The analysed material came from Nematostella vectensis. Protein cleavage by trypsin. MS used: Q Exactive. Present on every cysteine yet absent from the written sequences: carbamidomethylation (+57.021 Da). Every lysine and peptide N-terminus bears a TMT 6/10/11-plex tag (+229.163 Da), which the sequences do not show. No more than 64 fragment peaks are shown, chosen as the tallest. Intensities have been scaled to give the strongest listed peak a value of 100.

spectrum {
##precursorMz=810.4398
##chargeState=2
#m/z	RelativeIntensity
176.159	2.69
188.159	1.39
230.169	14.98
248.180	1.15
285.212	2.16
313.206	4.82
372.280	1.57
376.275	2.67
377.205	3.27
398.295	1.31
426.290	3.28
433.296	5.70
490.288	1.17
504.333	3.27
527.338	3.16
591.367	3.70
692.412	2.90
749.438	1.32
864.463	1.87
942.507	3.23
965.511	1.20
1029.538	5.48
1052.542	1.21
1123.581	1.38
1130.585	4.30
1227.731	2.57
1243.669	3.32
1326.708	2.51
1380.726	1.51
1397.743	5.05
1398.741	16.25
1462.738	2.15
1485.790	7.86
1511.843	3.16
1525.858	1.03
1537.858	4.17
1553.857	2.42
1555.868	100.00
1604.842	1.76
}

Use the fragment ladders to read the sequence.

The precursor ion (m/z 810.4398, charge 2+) has a neutral mass of 1618.865 Da.

Start at 19.018 (water plus a proton) and follow the y series from the C-terminus:
y1 376.275: +357.257 = K(+229.16)
y2 433.296: +57.021 = G
y3 504.333: +71.037 = A
y4 591.367: +87.034 = S
y5 692.412: +101.045 = T
y7 942.507: +250.095 = maybe S + Y; order not shown
y8 1029.538: +87.031 = S
y9 1130.585: +101.047 = T
y10 1243.669: +113.084 = L/I
Spacing between the final y ion and MH+: 376.20 = M(+15.99) with the terminal +229.16

b ions read from the N-terminal end; the starting point is a proton (1.007):
b1 377.205: +376.198 = M(+15.99) with the terminal +229.16
b2 490.288: +113.083 = L/I

Putting the steps together: M[Oxidation]LTS[250.095 Da]TSAGK. This is not a full sequence. I and L are not distinguished.

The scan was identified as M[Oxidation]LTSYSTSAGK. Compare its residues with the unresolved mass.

- YS: calculated 250.095, observed 250.095
Calculated mass 1618.864 Da; observed 1618.865 Da.

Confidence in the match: confident, 99%
Interpreted peaks: tag ion 230.169; y2 433.296; y8 1029.538; y9 1130.585; y4 591.367; y10 1243.669; b2-CH4SO 426.290; b1 377.205; y3 504.333; y7 942.507; b3-CH4SO 527.338; y5 692.412; y1 376.275; b6-CH4SO 864.463; b9-CH4SO 1123.581; b8-CH4SO 1052.542; b7-CH4SO 965.511; b2 490.288